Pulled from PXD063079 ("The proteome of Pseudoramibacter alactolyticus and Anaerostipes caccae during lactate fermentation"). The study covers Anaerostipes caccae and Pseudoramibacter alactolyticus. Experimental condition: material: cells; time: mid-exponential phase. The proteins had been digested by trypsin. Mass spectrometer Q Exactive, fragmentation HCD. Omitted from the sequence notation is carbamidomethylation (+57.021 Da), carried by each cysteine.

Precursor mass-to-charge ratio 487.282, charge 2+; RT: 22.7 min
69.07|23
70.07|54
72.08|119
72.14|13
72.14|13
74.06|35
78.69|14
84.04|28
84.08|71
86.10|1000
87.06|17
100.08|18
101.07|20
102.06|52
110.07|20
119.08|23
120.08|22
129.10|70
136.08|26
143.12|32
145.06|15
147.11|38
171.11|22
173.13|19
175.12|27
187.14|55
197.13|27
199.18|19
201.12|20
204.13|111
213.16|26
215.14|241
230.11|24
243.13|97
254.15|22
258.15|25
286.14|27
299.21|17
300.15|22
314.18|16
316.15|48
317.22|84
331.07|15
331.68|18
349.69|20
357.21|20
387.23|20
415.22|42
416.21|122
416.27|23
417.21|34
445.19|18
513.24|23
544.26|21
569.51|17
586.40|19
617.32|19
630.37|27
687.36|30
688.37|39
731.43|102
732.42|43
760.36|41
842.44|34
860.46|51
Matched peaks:
y(1) 147.11
y(2) 204.13
y(3) 317.22
y(6) 630.37
y(7) 731.43
y(8) 860.46
b(2) 243.13
y(1)-H2O 129.10
y(3)-H2O 299.21
y(7)-H2O++ 357.21
a(2) 215.14
int IG-CO 143.12
int IG 171.11
int VI 213.16
int TDV 316.15
int TDVV 415.22
int ETDV 445.19
immonium V 72.08
immonium T 74.06
immonium E-H2O 84.04
immonium K-NH3 84.08
immonium L/I 86.10
immonium E 102.06
Best candidate: IETDVVIGK
Probability: 0.98
Mods: none; Theoretical neutral mass: 972.5492 Da; Share of listed intensity explained: 68%; Cleavages seen: 6 of 8; From protein: Glutamate synthase (NADPH), homotetrameric (gltA, E6MJA8); Taxon: Pseudoramibacter alactolyticus; Observed mass: 972.549 Da; Order not fixed by the main ion series: D4-V6